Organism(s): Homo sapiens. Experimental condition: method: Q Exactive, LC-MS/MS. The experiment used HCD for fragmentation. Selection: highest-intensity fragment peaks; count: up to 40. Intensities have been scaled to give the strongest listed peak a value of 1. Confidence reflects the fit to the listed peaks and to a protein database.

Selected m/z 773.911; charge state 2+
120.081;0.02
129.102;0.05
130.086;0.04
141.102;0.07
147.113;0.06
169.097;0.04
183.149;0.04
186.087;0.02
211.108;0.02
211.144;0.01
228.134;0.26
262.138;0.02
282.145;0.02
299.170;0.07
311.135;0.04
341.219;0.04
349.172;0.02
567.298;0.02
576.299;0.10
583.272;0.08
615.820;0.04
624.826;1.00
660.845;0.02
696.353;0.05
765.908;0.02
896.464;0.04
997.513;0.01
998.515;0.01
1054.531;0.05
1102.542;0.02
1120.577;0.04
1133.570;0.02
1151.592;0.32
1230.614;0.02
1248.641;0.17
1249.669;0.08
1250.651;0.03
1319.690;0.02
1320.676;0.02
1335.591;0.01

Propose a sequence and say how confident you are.
LNAPPGTSLISFSDK [99%]

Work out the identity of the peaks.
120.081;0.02 Imm-F
129.102;0.05 y1-H2O
130.086;0.04 y1-NH3
141.102;0.07 int(AP-CO)
147.113;0.06 y1
169.097;0.04 int(AP)
183.149;0.04 n/a
186.087;0.02 int(NA)
211.108;0.02 b2-NH3
211.144;0.01 n/a
228.134;0.26 b2
262.138;0.02 y2
282.145;0.02 b3-NH3
299.170;0.07 b3
311.135;0.04 n/a
341.219;0.04 n/a
349.172;0.02 y3
567.298;0.02 y11-H2O++
576.299;0.10 y11++
583.272;0.08 y5
615.820;0.04 y12-H2O++
624.826;1.00 y12++
660.845;0.02 n/a
696.353;0.05 y6
765.908;0.02 n/a
896.464;0.04 y8
997.513;0.01 y9
998.515;0.01 y9 M+1
1054.531;0.05 y10
1102.542;0.02 n/a
1120.577;0.04 n/a
1133.570;0.02 y11-H2O
1151.592;0.32 y11
1230.614;0.02 y12-H2O
1248.641;0.17 y12
1249.669;0.08 n/a
1250.651;0.03 n/a
1319.690;0.02 y13
1320.676;0.02 n/a
1335.591;0.01 n/a